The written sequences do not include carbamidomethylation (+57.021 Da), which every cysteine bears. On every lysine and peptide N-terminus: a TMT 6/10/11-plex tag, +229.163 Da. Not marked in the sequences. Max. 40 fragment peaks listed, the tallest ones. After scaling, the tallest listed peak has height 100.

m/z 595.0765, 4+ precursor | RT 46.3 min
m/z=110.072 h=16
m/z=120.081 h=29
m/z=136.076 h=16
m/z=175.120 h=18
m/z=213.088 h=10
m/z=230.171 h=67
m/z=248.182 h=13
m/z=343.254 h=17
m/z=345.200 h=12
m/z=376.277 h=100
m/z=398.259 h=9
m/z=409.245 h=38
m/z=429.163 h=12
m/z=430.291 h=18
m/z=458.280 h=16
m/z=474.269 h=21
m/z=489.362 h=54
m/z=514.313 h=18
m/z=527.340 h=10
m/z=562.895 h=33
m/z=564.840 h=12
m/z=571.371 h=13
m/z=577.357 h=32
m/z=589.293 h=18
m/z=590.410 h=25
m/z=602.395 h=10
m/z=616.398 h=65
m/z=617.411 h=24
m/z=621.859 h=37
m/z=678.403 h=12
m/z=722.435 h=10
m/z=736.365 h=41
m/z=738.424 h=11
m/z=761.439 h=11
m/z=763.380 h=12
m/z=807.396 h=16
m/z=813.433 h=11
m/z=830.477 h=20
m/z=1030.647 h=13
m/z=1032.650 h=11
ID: KDDPLTNLNTAFDVAER (99%)
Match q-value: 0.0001; Measured neutral mass: 2376.277 Da; Order taken from the database: K1-D3, P4-L5, N9-T10, V14-E16
Annotated peaks:
imm(F)	120.08
y1	175.12
cleaved tag	230.17
b3++	409.25
y4	474.27
b5++	514.31
b6++	564.84
y5	589.29
b7++	621.86
b8++	678.40
y6	736.37
y7	807.40

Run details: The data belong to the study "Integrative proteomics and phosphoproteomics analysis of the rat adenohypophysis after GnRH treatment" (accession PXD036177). In terms of species, the sample is from Rattus norvegicus. Conditions of this sample: material: adenohypophysis; multiplexed conditions: negative control and GnRH (gonadorelin) treated. Proteins were cut into peptides with trypsin. The instrument in this experiment was Q Exactive HF; ions were fragmented by HCD.